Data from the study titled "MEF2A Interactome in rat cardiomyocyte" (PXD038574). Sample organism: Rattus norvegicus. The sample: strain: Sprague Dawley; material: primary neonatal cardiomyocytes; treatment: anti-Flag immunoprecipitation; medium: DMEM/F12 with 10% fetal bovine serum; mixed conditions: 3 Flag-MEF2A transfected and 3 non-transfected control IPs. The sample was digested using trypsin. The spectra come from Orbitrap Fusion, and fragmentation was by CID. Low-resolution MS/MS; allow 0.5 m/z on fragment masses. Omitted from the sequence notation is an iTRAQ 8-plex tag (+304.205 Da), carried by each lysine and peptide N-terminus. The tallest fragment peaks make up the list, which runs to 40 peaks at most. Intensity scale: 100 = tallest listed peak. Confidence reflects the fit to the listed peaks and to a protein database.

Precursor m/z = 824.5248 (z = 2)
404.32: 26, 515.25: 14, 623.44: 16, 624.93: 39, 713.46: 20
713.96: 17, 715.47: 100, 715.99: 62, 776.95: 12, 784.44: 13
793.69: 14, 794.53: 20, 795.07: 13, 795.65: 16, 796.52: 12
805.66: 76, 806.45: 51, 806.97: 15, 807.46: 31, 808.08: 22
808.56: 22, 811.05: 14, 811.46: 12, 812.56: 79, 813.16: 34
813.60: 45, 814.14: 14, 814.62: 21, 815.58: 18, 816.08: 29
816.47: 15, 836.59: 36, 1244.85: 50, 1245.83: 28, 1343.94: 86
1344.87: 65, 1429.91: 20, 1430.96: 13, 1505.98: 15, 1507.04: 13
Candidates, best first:
#1 VKPLLNSIR 90%
Mods: only the fixed ones; Error: -18.6 ppm; Bonds covered: 3 of 8; Observed mass: 1647.035 Da; Residues whose order the peaks leave open: L4-R9
Interpreted peaks: {"404.32": "b1", "715.47": "y6", "794.53": "y7-18", "812.56": "y7", "836.59": "b2", "1244.85": "y8", "1245.83": "y8+i"}